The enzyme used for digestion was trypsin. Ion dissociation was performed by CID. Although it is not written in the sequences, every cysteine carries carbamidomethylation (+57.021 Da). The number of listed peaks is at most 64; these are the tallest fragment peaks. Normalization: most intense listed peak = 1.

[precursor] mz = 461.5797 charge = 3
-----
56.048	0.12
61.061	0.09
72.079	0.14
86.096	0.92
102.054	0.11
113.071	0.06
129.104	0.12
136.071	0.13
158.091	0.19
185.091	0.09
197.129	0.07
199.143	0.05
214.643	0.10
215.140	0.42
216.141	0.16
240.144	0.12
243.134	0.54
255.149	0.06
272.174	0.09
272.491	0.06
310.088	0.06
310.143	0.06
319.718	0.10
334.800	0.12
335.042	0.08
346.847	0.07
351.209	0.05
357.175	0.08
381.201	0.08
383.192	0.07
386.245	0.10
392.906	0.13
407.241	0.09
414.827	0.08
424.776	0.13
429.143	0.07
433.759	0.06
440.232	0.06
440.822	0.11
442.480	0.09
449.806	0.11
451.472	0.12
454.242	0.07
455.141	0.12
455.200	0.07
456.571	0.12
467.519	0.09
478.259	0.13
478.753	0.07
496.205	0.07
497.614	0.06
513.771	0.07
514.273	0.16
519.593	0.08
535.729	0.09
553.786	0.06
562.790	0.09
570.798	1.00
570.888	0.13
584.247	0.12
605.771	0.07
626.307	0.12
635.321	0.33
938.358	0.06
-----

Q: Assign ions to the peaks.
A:
272.174  y2 +PR
214.643  y3^2+ +R
478.259  y8^2+
513.771  y9^2+ +A
570.798  y10^2+ +N
635.321  y11^2+ +E
243.134  b2 +LE
357.175  b3 +N
158.091  y1-NH3
255.149  y2-NH3
626.307  y11-H2O^2+
215.140  a2
86.096  imm(L/I)
102.054  imm(E)

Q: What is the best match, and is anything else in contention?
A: {"LENAGMEPLRPR": "secure"}

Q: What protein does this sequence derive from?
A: Tryptophan--tRNA ligase (trpS, I3R8P9), residues 317 to 328.

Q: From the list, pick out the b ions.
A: b2 and b3.

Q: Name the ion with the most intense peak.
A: m/z 570.798 is identified as y10^2+, representing the last 10 residues (NAGMEPLRPR), charge 2+.

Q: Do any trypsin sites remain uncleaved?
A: Zero.